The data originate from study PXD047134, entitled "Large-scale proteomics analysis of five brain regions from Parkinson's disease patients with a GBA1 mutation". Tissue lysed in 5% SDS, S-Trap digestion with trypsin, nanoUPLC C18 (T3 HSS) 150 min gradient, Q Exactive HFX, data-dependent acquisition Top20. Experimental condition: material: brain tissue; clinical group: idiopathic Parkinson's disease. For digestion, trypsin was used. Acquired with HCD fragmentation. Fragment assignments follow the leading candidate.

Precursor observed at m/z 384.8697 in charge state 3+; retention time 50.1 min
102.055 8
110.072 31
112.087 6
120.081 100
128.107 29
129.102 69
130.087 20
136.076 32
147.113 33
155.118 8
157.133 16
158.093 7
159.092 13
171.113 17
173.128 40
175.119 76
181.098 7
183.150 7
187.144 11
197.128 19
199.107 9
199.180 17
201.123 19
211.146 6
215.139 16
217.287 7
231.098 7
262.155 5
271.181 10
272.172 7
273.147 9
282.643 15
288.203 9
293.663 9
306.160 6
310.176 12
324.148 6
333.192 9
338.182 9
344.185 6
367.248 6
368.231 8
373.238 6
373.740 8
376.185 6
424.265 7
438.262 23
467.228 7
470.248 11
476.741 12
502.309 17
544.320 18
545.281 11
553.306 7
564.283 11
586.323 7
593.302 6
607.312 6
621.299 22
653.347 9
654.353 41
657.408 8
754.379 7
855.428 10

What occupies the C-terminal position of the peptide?
Lysine, symbol K.

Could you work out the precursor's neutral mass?
Subtract 1.00728 from the m/z and multiply the result by 3: 1151.587 Da.

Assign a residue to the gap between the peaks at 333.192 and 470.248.
Subtraction gives 137.056, which matches the residue mass of histidine (H) (137.059).

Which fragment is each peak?
147.113 is y1; 333.192 is y2; 470.248 is y3; 607.312 is y4; 754.379 is y5; 855.428 is y6; 476.741 is y7²⁺; 201.123 is b2; 129.102 is y1-H2O; 130.087 is y1-NH3; 173.128 is a2; 110.072 is immonium H; 120.081 is immonium F; 159.092 is immonium W

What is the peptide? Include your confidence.
VTPTFHHWK
How sure: high, 99%

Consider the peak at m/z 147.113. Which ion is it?
You are looking at y1 at m/z 147.113, which corresponds to the last residue (K), charge 1+.

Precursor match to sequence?
Using the theoretical m/z of 384.8698, one obtains an error of -0.3 ppm.

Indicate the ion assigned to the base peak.
The peak at m/z 120.081 is the ion immonium F, which here means the immonium ion of phenylalanine.